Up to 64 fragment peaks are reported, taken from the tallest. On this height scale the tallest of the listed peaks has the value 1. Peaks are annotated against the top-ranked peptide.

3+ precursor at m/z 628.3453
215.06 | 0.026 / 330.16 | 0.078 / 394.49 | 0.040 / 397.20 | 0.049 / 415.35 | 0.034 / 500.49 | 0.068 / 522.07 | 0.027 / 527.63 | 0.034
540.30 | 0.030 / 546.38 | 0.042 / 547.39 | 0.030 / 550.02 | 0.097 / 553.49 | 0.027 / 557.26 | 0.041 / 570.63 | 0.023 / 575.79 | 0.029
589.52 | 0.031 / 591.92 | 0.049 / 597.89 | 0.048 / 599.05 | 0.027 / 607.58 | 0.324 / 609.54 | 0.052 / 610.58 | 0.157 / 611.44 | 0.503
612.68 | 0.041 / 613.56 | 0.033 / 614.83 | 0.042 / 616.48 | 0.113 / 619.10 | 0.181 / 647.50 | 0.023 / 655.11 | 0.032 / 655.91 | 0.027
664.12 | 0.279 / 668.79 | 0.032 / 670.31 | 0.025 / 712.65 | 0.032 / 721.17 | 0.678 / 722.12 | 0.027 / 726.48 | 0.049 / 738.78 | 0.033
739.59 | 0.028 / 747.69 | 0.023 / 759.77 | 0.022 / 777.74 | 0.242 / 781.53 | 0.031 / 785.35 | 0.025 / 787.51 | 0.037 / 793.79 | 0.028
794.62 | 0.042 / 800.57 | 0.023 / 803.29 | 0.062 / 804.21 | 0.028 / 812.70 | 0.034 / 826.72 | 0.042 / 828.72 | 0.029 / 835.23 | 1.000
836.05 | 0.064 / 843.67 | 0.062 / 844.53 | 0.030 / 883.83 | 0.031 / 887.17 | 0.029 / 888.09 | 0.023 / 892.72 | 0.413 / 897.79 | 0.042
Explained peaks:
ion	m/z
b2+	215.06
b3+	330.16
y9++	550.02
y10++	607.58
y11++	664.12
b6+	670.31
y12++	721.17
y13++	777.74
b7+	785.35
y14++	835.23
y15++	892.72
Putative peptide: VDDLNLDVNNIRLEIK
Match confidence: 99%
Could also be: none
PTMs: none; Molecular formula: C81H139N23O28; Matched intensity: 54%

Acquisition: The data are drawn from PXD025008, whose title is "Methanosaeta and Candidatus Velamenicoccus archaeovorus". Conditions of this sample: run type: fraction series; organism: Methanosaeta and Candidatus Velamenicoccus archaeovorus (enrichment culture); material: cells; medium: methanogenic medium with limonene as carbon source; extract: 10 000 S pellet (10kS cells); fraction: gel slice 01. Proteolysis: trypsin. Instrument: LTQ Orbitrap Velos (fragmentation by CID). MS2 resolution: low (0.5 m/z tolerance).